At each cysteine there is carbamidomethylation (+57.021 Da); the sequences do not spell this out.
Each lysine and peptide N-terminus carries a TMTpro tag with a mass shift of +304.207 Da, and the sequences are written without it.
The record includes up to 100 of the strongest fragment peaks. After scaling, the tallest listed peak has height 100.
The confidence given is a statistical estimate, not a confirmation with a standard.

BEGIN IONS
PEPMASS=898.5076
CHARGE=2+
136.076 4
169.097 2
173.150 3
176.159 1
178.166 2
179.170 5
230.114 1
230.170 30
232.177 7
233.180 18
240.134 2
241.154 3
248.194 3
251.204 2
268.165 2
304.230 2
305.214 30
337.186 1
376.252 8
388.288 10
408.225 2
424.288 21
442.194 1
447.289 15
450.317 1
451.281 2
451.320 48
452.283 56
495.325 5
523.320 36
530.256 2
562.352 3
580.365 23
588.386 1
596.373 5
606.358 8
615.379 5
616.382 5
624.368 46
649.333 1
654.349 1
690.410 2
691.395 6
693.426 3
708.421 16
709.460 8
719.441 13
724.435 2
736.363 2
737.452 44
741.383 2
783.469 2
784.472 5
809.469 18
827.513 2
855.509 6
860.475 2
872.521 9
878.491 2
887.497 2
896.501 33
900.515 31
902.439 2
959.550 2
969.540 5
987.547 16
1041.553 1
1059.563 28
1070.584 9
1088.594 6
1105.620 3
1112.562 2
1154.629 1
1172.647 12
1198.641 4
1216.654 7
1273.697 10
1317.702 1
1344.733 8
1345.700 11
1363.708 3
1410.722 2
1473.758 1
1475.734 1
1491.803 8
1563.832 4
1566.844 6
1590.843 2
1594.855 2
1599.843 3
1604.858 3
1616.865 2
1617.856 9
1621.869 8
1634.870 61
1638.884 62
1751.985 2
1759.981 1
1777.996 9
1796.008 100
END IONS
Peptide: FATLYSTQEK
Confidence: 99%
Mods: only the fixed ones
Chemical formula: C70[13C]14H132N14[15N]4O24
Theoretical neutral mass: 1795.0013 Da
Protein: Endonuclease domain-containing 1 protein (ENDOD1, A0A9F2R5K4)
Organism: Python bivittatus
Order not fixed by the main ion series: none
Ion assignments: y1 451.320; y2 580.365; y3 708.421; y4 809.469; y5 896.501; y6 1059.563; y7 1172.647; y8 1273.697; y9 1344.733; b1 452.283; b2 523.320; b3 624.368; b4 737.452; b5 900.515; b6 987.547; b7 1088.594; b8 1216.654; b9 1345.700; y2-H2O 562.352; y3-H2O 690.410; y3-NH3 691.395; y5-H2O 878.491; y6-H2O 1041.553; y7-H2O 1154.629; b3-H2O 606.358; b4-H2O 719.441; b6-H2O 969.540; b7-H2O 1070.584; b8-H2O 1198.641; a1 424.288; a2 495.325; a3 596.373; a4 709.460; a5 872.521; a6 959.550; a9 1317.702; precursor 1796.008; TQ internal 230.114; immonium Y 136.076; tag ion 305.214

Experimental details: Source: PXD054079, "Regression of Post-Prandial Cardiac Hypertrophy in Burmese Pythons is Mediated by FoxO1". The sample analysed here came from Python bivittatus. Experimental condition: material: heart ventricle tissue; mixed: pooled feeding timepoints (TMT multiplex). Protease for the digest: trypsin. The data come from Q Exactive HF-X. Fragments with a clear isotope pattern were recalculated as singly charged ions.